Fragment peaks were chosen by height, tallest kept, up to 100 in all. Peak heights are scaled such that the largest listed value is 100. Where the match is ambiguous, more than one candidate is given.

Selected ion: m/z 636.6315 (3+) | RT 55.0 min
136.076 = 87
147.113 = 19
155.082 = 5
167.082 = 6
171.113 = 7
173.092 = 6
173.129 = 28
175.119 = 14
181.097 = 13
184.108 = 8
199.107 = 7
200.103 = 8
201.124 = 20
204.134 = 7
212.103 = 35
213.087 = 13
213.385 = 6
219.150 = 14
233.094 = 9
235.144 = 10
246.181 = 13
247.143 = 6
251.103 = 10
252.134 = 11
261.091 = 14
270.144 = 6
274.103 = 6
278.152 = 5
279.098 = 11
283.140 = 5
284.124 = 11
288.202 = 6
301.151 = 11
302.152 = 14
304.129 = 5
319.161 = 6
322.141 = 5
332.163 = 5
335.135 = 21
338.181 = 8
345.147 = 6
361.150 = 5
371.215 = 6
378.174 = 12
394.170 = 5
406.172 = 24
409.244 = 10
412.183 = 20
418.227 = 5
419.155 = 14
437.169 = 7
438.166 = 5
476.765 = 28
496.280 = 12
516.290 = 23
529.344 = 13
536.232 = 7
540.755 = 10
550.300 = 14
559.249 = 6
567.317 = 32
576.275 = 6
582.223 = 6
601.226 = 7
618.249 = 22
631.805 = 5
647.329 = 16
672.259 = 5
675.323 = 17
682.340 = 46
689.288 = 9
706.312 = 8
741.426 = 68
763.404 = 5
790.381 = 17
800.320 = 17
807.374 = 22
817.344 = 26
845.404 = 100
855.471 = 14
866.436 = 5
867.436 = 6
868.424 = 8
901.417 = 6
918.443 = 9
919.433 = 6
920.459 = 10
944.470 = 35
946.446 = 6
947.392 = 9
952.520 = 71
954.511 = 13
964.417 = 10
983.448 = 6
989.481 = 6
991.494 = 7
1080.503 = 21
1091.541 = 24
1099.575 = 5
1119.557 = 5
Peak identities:
147.113,y1 +K
246.181,y2 +V
409.244,y3 +Y
496.280,y4 +S
567.317,y5 +A
682.340,y6 +D
845.404,y7 +Y
944.470,y8 +V
1091.541,y9 +F
335.135,b3 +YGN
406.172,b4 +A
618.249,b6 +PD
689.288,b7 +A
817.344,b8 +Q
964.417,b9 +F
601.226,b6-NH3
672.259,b7-NH3
800.320,b8-NH3
947.392,b9-NH3
378.174,a4
274.103,int DAS
283.140,int NAP
284.124,int APD
304.129,int ASY-H2O
322.141,int ASY
412.183,int PDAQ
437.169,int YDAS
559.249,int PDAQF
136.076,immonium Y
ID: YGNAPDAQFVYDASYVK
Confidence: secure, 99%
Monoisotopic mass: 1906.8737 Da
Backbone bonds with an ion: 13 of 16
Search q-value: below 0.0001
Order not fixed by the main ion series: Y1-N3, P5-D6
Probable second peptide in the scan: ATFPNPDQILR/2 at m/z 636.34, with b2 173.092, y1 175.119, y2 288.202, y4 529.344, y6 741.426, y7 855.471, y8 952.520

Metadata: Sample from Maribacter sp. MAR_2009_72. Experimental condition: strain: MAR_2009_72 (DSM 29384); material: cells; medium: HaHa_100V with 0.3 g/L casamino acids; treatment: galactose; dose: 2 g/L; time: harvest at OD600 0.25. The digesting enzyme was trypsin. Instrument: Q Exactive HF (fragmentation by HCD).